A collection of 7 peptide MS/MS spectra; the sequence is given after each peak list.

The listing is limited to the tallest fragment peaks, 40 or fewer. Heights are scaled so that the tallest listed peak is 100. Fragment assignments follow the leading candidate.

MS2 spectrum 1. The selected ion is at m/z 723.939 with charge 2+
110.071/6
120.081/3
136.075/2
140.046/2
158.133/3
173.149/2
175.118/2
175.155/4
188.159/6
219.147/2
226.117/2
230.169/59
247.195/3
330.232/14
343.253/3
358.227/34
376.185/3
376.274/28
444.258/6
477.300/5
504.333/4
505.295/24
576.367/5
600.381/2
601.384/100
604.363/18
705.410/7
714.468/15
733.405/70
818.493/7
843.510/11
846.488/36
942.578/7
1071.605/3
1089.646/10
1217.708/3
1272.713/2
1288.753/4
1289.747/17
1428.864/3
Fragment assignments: 376.274 y1, 504.333 y2, 601.384 y3, 714.468 y4, 843.510 y5, 942.578 y6, 1089.646 y7, 358.227 b1, 505.295 b2, 604.363 b3, 733.405 b4, 846.488 b5, 1071.605 b7, 330.232 a1, 477.300 a2, 576.367 a3, 705.410 a4, 818.493 a5, 226.117 internal PQ, 376.185 internal FVE, 120.081 imm(F), 230.169 intact tag
Best candidate: [+229.1629]-QFVEIPQK[+229.1629]
Assignment confidence: 0.99
Elemental formula: C62[13C]8H113N13[15N]2O17; Order taken from the database: none

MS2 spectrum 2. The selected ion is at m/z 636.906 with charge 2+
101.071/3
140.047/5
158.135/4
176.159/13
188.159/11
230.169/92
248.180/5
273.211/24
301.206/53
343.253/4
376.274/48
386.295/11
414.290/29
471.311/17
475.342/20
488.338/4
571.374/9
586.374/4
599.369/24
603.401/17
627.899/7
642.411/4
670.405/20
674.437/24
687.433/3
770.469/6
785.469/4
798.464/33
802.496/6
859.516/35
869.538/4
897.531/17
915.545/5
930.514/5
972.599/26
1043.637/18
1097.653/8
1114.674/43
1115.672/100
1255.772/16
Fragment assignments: 376.274 y1, 475.342 y2, 603.401 y3, 674.437 y4, 802.496 y5, 859.516 y6, 972.599 y7, 301.206 b1, 414.290 b2, 471.311 b3, 599.369 b4, 670.405 b5, 798.464 b6, 897.531 b7, 586.374 y3-NH3, 785.469 y5-NH3, 273.211 a1, 386.295 a2, 571.374 a4, 642.411 a5, 770.469 a6, 869.538 a7, 627.899 parent-H2O²⁺, 101.071 imm(Q), 230.169 intact tag
Best candidate: [+229.1629]-ALGQAQVK[+229.1629]
Assignment confidence: 0.99
Elemental formula: C51[13C]8H103N13[15N]2O15; Order taken from the database: none

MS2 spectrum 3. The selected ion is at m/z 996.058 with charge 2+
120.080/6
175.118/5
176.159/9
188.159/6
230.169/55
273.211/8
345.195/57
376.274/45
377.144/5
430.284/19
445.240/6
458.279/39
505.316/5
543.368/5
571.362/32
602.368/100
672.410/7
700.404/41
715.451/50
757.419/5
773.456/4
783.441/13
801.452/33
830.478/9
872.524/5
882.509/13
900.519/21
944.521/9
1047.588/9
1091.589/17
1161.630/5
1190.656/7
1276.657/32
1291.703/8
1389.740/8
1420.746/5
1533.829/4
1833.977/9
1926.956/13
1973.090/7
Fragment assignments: 376.274 y1, 505.316 y2, 602.368 y3, 715.451 y4, 830.478 y5, 944.521 y6, 1091.589 y7, 1190.656 y8, 1291.703 y9, 1420.746 y10, 1533.829 y11, 345.195 b1, 458.279 b2, 571.362 b3, 700.404 b4, 801.452 b5, 900.519 b6, 1047.588 b7, 1161.630 b8, 1276.657 b9, 1389.740 b10, 783.441 b5-H2O, 882.509 b6-H2O, 430.284 a2, 543.368 a3, 672.410 a4, 773.456 a5, 872.524 a6, 377.144 internal FND, 120.080 imm(F), 230.169 intact tag
Best candidate: [+229.1629]-DILETVFNDLPEK[+229.1629]
Assignment confidence: 0.99
Elemental formula: C85[13C]8H149N17[15N]2O28; Order taken from the database: none

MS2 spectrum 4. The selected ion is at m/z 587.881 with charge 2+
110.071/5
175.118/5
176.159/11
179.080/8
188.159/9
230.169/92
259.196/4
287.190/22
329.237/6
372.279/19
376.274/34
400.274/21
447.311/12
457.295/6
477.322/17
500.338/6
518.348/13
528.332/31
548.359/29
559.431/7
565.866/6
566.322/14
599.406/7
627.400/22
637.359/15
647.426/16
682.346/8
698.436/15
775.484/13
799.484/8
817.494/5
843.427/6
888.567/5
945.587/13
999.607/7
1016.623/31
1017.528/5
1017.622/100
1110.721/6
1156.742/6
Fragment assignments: 376.274 y1, 477.322 y2, 548.359 y3, 647.426 y4, 775.484 y5, 888.567 y6, 287.190 b1, 400.274 b2, 528.332 b3, 627.400 b4, 698.436 b5, 799.484 b6, 259.196 a1, 372.279 a2, 500.338 a3, 599.406 a4, 230.169 intact tag
Best candidate: [+229.1629]-GIQVATK[+229.1629]
Assignment confidence: 0.99
Elemental formula: C47[13C]8H97N11[15N]2O14; Order taken from the database: none

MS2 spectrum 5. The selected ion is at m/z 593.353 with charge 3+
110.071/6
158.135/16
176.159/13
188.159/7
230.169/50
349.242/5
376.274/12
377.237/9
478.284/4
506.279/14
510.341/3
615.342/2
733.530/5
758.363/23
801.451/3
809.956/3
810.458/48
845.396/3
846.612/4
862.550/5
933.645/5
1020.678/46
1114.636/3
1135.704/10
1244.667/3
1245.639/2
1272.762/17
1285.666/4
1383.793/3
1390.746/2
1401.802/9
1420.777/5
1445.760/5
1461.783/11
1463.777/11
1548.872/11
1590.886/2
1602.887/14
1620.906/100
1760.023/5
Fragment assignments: 376.274 y1, 733.530 y2, 846.612 y3, 933.645 y4, 1020.678 y5, 1135.704 y6, 1272.762 y7, 1401.802 y8, 377.237 b1, 506.279 b2, 758.363 b4, 845.396 b5, 1383.793 y8-H2O, 349.242 a1, 478.284 a2, 615.342 a3, 110.071 imm(H), 230.169 intact tag
Best candidate: [+229.1629]-FEHDSSLK[+229.1629]K[+229.1629]
Assignment confidence: 0.99
Elemental formula: C72[13C]12H135N16[15N]3O22; Order taken from the database: none

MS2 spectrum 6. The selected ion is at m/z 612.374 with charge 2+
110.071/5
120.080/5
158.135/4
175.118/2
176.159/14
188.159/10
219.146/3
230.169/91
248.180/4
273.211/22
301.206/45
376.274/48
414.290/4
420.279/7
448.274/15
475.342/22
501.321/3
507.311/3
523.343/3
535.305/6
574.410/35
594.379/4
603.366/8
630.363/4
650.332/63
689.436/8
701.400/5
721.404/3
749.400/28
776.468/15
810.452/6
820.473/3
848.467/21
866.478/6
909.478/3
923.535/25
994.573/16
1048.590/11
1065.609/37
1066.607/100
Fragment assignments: 376.274 y1, 475.342 y2, 574.410 y3, 689.436 y4, 776.468 y5, 923.535 y6, 301.206 b1, 448.274 b2, 535.305 b3, 650.332 b4, 749.400 b5, 848.467 b6, 273.211 a1, 420.279 a2, 507.311 a3, 721.404 a5, 820.473 a6, 603.366 parent-H2O²⁺, 120.080 imm(F), 230.169 intact tag
Best candidate: [+229.1629]-AFSDVVK[+229.1629]
Assignment confidence: 0.99
Elemental formula: C51[13C]8H96N10[15N]2O15; Order taken from the database: none

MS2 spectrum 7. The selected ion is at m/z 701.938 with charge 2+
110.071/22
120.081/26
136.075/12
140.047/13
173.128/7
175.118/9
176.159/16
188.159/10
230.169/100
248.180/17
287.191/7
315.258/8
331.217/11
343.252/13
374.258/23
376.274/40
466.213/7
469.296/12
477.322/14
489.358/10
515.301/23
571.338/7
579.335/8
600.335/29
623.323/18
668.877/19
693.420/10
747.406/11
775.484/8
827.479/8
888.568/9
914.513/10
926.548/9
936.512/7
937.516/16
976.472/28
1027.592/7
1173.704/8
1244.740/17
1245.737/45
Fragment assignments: 376.274 y1, 477.322 y2, 775.484 y6, 888.568 y7, 287.191 b1, 515.301 b3, 827.479 b7, 926.548 b8, 1027.592 b9, 693.420 parent-NH3²⁺, 230.169 intact tag
Best candidate: [+229.1629]-GLDIGAAVTK[+229.1629]
Assignment confidence: 0.99
Elemental formula: C57[13C]8H113N13[15N]2O18; Order taken from the database: L2-D3, G5-A7

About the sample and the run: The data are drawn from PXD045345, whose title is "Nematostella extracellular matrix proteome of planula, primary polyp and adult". The sample was taken from Nematostella vectensis. Proteins were cut into peptides with trypsin. Instrument: Q Exactive.